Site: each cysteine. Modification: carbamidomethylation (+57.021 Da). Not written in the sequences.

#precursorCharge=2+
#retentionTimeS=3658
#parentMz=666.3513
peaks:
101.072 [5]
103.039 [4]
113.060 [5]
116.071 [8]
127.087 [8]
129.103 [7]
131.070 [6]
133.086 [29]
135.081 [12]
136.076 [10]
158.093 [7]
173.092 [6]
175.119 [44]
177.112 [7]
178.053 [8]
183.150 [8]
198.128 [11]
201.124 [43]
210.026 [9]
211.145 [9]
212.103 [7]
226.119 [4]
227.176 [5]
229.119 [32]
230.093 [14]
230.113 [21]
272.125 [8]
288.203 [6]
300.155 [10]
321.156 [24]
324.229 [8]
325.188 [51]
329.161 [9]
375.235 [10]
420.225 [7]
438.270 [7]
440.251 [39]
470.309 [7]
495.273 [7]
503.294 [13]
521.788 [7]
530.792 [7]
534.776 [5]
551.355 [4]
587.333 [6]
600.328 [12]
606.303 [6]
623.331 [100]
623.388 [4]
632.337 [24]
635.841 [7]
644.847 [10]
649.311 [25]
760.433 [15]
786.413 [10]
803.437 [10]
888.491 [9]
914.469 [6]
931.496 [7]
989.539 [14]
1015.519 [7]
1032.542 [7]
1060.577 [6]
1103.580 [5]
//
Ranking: none found

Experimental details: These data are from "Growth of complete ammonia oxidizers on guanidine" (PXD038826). Organism(s): Candidatus Nitrospira inopinata. The digest was prepared with trypsin. Note that the data were acquired on Q Exactive HF with HCD fragmentation.